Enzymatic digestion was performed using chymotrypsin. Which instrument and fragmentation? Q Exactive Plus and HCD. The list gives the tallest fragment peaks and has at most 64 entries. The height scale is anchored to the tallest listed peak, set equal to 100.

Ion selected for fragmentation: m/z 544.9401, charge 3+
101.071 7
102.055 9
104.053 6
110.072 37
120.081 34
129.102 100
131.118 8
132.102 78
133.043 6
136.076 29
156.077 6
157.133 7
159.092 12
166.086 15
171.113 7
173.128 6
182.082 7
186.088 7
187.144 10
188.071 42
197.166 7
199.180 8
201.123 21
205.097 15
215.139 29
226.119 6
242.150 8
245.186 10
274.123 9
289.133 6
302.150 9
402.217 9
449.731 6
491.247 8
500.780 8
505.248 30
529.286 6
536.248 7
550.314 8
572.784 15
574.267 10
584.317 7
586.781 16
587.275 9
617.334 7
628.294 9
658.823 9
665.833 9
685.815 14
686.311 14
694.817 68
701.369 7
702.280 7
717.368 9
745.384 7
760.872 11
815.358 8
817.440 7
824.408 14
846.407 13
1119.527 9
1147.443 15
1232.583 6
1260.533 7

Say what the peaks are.
y1 +L	132.102
y2 +L	245.186
b3 +KIC(cam)	402.217
b5 +GD	574.267
b7 +IH	824.408
b9^2+ +GQ	505.248
b10^2+ +Y	586.781
b12^2+ +TD	694.817
b11-H2O^2+	628.294
b12-H2O^2+	685.815
Imm-Q	101.071
Imm-H	110.072
Imm-C(cam)	133.043
Imm-Y	136.076
b12-H2O^2+ isotope	686.311

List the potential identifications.
KIC(cam)GDIHGQYTDLL
P(correct): 0.99